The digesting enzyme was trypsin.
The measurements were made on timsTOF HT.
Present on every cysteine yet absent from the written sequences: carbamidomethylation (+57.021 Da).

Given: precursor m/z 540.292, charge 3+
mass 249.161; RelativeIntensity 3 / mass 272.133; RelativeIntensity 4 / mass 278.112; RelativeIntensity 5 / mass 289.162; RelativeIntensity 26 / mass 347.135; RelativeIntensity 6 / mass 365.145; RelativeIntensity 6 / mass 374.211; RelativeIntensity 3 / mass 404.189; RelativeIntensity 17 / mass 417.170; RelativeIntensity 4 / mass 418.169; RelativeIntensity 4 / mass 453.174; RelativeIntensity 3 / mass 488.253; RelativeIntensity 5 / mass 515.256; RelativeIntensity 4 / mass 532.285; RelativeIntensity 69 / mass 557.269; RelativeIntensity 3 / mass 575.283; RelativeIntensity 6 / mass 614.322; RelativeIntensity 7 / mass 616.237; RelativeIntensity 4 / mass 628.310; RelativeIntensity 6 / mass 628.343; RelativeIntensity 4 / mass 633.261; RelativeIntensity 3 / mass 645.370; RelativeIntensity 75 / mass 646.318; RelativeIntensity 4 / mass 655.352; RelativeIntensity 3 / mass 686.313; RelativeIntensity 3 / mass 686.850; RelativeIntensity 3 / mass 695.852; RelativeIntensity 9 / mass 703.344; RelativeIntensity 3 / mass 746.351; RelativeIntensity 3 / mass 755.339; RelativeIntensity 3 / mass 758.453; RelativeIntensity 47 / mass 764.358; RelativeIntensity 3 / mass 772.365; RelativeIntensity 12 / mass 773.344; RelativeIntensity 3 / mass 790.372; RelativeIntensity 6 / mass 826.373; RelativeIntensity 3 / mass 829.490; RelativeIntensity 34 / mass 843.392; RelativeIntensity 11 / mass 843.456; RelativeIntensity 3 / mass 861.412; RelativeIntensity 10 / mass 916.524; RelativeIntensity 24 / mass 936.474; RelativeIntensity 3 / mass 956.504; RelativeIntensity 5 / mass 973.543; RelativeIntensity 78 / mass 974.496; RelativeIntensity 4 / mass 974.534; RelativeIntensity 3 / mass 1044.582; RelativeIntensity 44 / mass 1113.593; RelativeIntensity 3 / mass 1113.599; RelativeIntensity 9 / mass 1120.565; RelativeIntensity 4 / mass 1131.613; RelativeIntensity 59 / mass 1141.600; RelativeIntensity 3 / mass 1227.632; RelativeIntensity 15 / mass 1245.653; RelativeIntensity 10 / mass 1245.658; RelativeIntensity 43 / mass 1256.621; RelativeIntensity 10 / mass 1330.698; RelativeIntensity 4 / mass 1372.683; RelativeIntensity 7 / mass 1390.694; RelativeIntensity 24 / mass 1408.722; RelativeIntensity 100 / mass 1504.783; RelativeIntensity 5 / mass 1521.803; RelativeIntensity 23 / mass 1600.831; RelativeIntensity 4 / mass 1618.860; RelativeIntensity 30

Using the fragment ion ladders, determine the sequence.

The precursor appears at m/z 540.292 with charge 3+; its neutral mass is 1617.854 Da.

y fragments, read from the C-terminus, starting with one water and one proton (19.018):
y2 289.162: +270.144 = a gap that could be N + R
y3 404.189: +115.027 = D
y4 532.285: +128.096 = K
y5 645.370: +113.085 = L/I
y6 758.453: +113.083 = L/I
y7 829.490: +71.037 = A
y8 916.524: +87.034 = S
y9 973.543: +57.019 = G
y10 1044.582: +71.039 = A
y11 1131.613: +87.031 = S
y12 1245.653: +114.040 = N
y13 1408.722: +163.069 = Y
y14 1521.803: +113.081 = L/I
Step from the last y ion to MH+: 97.06 = P

Stepping through the b ions from the N-terminus, beginning from a proton (1.007):
b 374.211: +373.204 = a gap of unknown composition
b 488.253: +114.042 = N
b 575.283: +87.030 = S
b 646.318: +71.035 = A
b 703.344: +57.026 = G
b 790.372: +87.028 = S
b 861.412: +71.040 = A
b 974.496: +113.084 = L/I
b 1330.698: +356.202 = a gap of unknown composition
From the end of the b ladder to the whole peptide (MH+, less water): 270.15 = a gap that could be N + R

These steps get as far as PLYNSAGSALLKD[270.144], leaving the gaps open. I and L are not distinguished.

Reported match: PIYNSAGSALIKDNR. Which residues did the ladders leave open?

270.144 Da is NR, whose residues add up to 270.144.
Peptide mass: 1617.847 Da (calculated).

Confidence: 99%
Ions assigned: 272.133 y2-NH3, 278.112 internal YN, 289.162 y2, 347.135 internal YNS-H2O, 365.145 internal YNS, 374.211 b3, 404.189 y3, 488.253 b4, 515.256 y4-NH3, 532.285 y4, 557.269 b5-H2O, 575.283 b5, 614.322 y12-H2O^2, 628.310 b6-H2O, 628.343 y5-NH3, 645.370 y5, 646.318 b6, 686.313 b7-NH3, 695.852 y13-H2O^2, 703.344 b7, 758.453 y6, 772.365 b8-H2O, 773.344 b8-NH3, 790.372 b8, 829.490 y7, 861.412 b9, 916.524 y8, 973.543 y9, 974.496 b10, 1044.582 y10, 1113.599 y11-H2O, 1131.613 y11, 1245.653 y12, 1330.698 b13, 1408.722 y13, 1504.783 y14-NH3, 1521.803 y14, 1618.860 precursor